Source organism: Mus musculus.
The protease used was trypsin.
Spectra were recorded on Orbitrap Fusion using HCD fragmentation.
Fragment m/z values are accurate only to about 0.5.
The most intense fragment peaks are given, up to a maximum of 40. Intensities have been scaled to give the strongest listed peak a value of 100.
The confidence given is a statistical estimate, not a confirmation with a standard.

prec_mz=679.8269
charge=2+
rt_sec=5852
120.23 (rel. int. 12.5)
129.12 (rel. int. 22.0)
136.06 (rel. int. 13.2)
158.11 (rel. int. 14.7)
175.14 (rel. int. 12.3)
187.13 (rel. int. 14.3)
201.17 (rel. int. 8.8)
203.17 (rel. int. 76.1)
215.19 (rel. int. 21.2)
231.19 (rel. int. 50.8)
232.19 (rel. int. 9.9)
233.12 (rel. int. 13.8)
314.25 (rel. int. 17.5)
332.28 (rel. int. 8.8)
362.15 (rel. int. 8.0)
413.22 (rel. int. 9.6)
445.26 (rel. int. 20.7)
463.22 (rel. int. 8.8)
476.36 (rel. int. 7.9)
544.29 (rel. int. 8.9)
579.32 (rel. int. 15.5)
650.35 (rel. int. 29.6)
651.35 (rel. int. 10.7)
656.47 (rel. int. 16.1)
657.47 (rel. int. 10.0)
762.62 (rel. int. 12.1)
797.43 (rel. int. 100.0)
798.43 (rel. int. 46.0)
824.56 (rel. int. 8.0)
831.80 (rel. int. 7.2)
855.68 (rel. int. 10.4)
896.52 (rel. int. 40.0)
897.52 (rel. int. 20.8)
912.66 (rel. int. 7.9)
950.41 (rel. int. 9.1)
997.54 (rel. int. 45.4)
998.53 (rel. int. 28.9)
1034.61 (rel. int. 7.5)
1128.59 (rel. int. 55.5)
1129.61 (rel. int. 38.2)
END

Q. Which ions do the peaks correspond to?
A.
| m/z | ion |
|---|---|
| 175.14 | y1 |
| 232.19 | y2 |
| 476.36 | y4 |
| 579.32 | y5 |
| 650.35 | y6 |
| 797.43 | y7 |
| 896.52 | y8 |
| 997.54 | y9 |
| 1128.59 | y10 |
| 231.19 | b2 |
| 362.15 | b3 |
| 463.22 | b4 |
| 158.11 | y1-NH3 |
| 215.19 | y2-NH3 |
| 445.26 | b4-H2O |
| 544.29 | b5-H2O |
| 203.17 | a2 |
| 120.23 | immonium F |
| 651.35 | y6 M+1 |
| 798.43 | y7 M+1 |
| 897.52 | y8 M+1 |
| 998.53 | y9 M+1 |
| 1129.61 | y10 M+1 |

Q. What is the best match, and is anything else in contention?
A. MVMTVFACLMGR 99%

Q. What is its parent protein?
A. Plastin-3 (Pls3, Q99K51), residues 614 to 625.

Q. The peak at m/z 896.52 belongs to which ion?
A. The ion at m/z 896.52 is y8, corresponding to the last 8 residues (VFACLMGR), charge 1+.

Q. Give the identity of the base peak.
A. m/z 797.43 is y7: the last 7 residues (FACLMGR), charge 1+.